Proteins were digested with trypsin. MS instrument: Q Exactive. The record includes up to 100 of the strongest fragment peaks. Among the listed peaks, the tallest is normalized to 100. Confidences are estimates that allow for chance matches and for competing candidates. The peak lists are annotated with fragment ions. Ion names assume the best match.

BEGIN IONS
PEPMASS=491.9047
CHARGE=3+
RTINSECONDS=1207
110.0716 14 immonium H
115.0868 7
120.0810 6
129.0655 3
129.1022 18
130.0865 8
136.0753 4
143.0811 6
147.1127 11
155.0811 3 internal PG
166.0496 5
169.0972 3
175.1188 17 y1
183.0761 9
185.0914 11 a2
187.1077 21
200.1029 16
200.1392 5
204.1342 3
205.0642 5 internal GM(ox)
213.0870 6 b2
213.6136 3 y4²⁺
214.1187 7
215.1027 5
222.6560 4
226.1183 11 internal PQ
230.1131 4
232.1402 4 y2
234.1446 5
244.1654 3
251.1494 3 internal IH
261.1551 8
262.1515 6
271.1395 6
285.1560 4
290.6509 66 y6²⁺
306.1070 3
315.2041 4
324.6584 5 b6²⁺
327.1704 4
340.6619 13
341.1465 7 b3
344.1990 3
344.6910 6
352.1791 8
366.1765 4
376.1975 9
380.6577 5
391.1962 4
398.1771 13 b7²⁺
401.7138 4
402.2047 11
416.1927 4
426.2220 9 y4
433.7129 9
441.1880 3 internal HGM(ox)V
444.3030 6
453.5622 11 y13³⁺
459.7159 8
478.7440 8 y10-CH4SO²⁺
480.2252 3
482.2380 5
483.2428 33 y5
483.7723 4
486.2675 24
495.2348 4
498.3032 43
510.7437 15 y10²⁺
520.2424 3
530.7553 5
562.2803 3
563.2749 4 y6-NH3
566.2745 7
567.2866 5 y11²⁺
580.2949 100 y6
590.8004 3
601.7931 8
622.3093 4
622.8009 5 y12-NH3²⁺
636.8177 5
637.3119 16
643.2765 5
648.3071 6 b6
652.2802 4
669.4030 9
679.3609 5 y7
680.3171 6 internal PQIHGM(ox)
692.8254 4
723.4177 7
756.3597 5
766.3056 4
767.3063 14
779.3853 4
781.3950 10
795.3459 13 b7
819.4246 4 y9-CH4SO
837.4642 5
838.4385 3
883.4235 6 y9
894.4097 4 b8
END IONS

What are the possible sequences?
DPQIHGM(ox)VPGGHGR, 99%